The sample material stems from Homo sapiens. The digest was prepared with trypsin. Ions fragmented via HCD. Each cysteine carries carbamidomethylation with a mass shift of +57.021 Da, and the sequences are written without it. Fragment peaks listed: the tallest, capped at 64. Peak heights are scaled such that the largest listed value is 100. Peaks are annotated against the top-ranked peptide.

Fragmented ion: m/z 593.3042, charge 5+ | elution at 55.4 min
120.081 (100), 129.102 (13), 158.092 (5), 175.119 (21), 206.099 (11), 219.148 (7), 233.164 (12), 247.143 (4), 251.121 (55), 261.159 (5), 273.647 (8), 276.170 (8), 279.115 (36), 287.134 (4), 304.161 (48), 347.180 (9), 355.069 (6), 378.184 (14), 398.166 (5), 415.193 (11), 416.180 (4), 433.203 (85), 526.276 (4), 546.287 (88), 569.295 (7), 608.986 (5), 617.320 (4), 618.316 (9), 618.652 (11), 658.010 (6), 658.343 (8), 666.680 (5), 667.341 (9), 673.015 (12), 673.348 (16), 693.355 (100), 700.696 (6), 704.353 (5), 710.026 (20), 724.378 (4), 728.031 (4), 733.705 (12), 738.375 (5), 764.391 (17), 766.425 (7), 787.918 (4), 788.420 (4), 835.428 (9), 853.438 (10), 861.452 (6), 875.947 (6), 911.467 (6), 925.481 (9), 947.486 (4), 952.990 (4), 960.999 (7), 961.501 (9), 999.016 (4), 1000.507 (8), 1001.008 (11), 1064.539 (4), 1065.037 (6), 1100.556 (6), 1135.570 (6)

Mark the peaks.
175.119 is y1 | 304.161 is y2 | 433.203 is y3 | 546.287 is y4 | 273.647 is y4²⁺ | 693.355 is y5 | 347.180 is y5²⁺ | 764.391 is y6 | 835.428 is y7 | 279.115 is b2 | 378.184 is b3 | 766.425 is b6 | 853.438 is b14²⁺ | 569.295 is b14³⁺ | 618.316 is b15³⁺ | 1000.507 is b16²⁺ | 667.341 is b16³⁺ | 1064.539 is b17²⁺ | 710.026 is b17³⁺ | 733.705 is b18³⁺ | 1135.570 is b19²⁺ | 158.092 is y1-NH3 | 287.134 is y2-NH3 | 415.193 is y3-H2O | 416.180 is y3-NH3 | 251.121 is a2 | 219.148 is internal FV-CO | 233.164 is internal FL-CO | 247.143 is internal FV | 261.159 is internal FL | 276.170 is internal FK | 120.081 is immonium F | 618.652 is b15³⁺ M+1 | 1001.008 is b16²⁺ M+1 | 1065.037 is b17²⁺ M+1

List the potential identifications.
MFVFKITTTKQQDHFFQAAFLEER, 99%

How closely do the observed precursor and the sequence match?
The calculated value is m/z 593.3042, and the resulting error is 0.0 ppm.

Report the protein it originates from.
Pleckstrin (PLEK, P08567), residues 66 to 89.

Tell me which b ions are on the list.
b2, b3, b6, b14, b15, b16, b17, b18 and b19.

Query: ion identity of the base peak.
The peak at m/z 120.081 is immonium F: the immonium ion of phenylalanine.